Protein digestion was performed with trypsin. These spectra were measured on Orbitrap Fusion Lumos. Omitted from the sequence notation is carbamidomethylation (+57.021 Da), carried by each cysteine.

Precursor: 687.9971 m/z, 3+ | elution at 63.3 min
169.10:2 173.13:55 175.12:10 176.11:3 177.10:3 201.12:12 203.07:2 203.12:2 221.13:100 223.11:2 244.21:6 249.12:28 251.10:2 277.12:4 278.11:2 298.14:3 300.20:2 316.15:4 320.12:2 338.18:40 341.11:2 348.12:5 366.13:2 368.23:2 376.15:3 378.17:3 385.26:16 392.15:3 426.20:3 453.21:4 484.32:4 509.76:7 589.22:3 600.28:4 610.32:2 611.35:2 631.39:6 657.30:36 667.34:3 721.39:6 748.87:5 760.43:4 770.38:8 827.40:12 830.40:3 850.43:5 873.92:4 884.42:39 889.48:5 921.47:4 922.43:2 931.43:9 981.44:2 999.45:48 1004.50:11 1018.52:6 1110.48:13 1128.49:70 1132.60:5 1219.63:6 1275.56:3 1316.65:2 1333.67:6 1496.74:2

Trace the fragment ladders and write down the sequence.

The precursor sits at m/z 687.9971 with charge 3+, so the neutral mass is 2060.969 Da.

The y ions, taken from the C-terminus, build up from water plus a proton (19.018):
y1 175.12: +156.10 = R
y3 385.26: +210.14 = a gap that could be L/I + P
y4 484.32: +99.06 = V
y5 631.39: +147.07 = F
y6 760.43: +129.04 = E
y7 889.48: +129.05 = E
y8 1004.50: +115.02 = D
y9 1132.60: +128.10 = K
y10 1219.63: +87.03 = S
y11 1333.67: +114.04 = N
y12 1496.74: +163.07 = Y
Delta mass, final y ion to intact peptide (MH+): 565.24 = a gap, not read here

b ladder as read from the N-terminus, with a proton (1.007) as the base:
b2 201.12: +200.11 = a gap that could be L/I + S, or T + V
b3 316.15: +115.03 = D

The complement of y 1496.74 lies 250.09 from b 316.15: a gap that could be S + Y

What the steps support is [gap 200.11]D[gap 250.09]YNSKDEEFV[gap 210.14]R; they leave the rest open.

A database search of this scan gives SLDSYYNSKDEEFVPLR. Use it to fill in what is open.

The gap of 200.11 is SL, calculated 200.116.
The gap of 250.09 is SY, calculated 250.095.
The gap of 210.14 is PL, calculated 210.137.
Total: 2060.969 Da calculated, 2060.969 Da from the precursor.

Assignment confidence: confident, 99%
Annotation: a2 at 173.13 | y1 at 175.12 | b2 at 201.12 | b3-H2O at 298.14 | b3 at 316.15 | internal DSY-H2O at 348.12 | internal DSY at 366.13 | y3-NH3 at 368.23 | y3 at 385.26 | y4 at 484.32 | y10++ at 610.32 | y5 at 631.39 | y11++ at 667.34 | y12++ at 748.87 | y6 at 760.43 | y13++ at 830.40 | y14++ at 873.92 | y7 at 889.48 | y15-H2O++ at 922.43 | y15++ at 931.43 | y8 at 1004.50 | y9 at 1132.60 | y10 at 1219.63 | y11-NH3 at 1316.65 | y11 at 1333.67 | y12 at 1496.74
Further peaks fit a co-eluting peptide: TFEDGGIGFDYR, charge 2, m/z 688.81; its peaks: b2 at 249.12 | y2 at 338.18 | b3 at 378.17 | y3 at 453.21 | y4 at 600.28 | y5 at 657.30 | y6 at 770.38 | y7 at 827.40 | y8 at 884.42 | y9 at 999.45 | y10 at 1128.49 | y11 at 1275.56